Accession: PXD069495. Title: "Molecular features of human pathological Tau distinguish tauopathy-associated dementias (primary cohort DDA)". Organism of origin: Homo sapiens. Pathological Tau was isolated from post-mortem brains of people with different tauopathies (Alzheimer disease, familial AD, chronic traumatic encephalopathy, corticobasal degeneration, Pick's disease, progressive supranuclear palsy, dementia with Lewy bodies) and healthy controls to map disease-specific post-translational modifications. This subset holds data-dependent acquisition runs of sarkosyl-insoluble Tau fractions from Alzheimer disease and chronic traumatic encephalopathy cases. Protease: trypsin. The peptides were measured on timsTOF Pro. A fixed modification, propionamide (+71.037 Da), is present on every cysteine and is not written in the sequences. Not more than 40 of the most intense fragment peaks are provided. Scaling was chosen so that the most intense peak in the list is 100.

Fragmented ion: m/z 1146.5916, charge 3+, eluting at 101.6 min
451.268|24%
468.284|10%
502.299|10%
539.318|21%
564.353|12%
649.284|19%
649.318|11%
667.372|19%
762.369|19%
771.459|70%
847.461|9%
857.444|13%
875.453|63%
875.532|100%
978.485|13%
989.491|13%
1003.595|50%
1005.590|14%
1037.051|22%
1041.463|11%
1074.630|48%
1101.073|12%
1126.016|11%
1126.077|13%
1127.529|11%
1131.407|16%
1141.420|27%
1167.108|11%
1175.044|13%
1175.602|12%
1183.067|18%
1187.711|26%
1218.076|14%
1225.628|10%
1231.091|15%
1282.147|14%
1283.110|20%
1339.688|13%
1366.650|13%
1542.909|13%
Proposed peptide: EEGVSFLINTFEGGGCGQPSGILAQPTLLYLR
Confidence: probable
Precursor mass error: +5.6 ppm
Matched intensity: 64%
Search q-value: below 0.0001
Protein match: DNA-dependent protein kinase catalytic subunit (PRKDC, P78527)
Protein positions: 1214-1245
Observed mass: 3436.753 Da
Order not shown by the fragments: E1-F6, T10-F11, G13-Q18, P19-I22, P26-L28, Y30-R32
Annotation:
451.268	y3
468.284	internal-PSGIL
502.299	y8^2+
539.318	internal-PSGILA
564.353	y4
649.284	b6
762.369	b7
771.459	y14^2+
847.461	a8
857.444	b8-H2O
875.453	b8
875.532	y7
989.491	b9
1003.595	y8
1074.630	y9
1101.073	y21^2+
1187.711	y10
1282.147	y24^2+
1366.650	b12